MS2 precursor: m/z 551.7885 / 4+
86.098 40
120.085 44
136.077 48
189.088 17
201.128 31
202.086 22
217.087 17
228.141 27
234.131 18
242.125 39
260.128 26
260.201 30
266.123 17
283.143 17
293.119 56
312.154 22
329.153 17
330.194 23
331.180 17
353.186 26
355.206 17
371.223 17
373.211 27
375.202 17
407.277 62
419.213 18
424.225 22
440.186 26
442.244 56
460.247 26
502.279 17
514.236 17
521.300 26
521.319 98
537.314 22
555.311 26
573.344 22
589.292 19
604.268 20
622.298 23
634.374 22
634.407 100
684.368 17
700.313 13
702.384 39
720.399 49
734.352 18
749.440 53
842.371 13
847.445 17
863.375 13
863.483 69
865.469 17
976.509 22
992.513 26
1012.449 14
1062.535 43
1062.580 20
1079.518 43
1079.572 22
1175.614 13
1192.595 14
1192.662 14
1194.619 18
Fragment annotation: y2 +IK 260.201, y4 +NF 521.300, y5 +L 634.407, y6 +D 749.440, y7 +N 863.483, y8 +E 992.513, y9 +S 1079.518, b2 +ST 189.088, b3 +A 260.128, b4 +I 373.211, b5 +S 460.247, b7 +LF 720.399, y9-NH3 1062.535, y10-NH3 1175.614, y12-NH3^2+ 734.352, b4-H2O 355.206, b6-H2O 555.311, b7-H2O 702.384, b8-H2O 865.469, b11-H2O 1194.619, internal LFY 424.225, internal FYE 440.186, imm. L/I 86.098, imm. Y 136.077
Sequence: STAISLFYELSENDLNFIK
Confidence in the match: 99%
PTMs: none
Chemical formula: C101H154N22O33
Intensity explained: 45%
Bond coverage: 12 of 18
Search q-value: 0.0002

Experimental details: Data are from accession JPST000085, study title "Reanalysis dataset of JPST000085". The analysed material came from Homo sapiens. Conditions of this sample: strain: 585A1 induced pluripotent stem cell line; material: cells. The protein sample was treated with trypsin for digestion. For these measurements the instrument was TripleTOF 5600.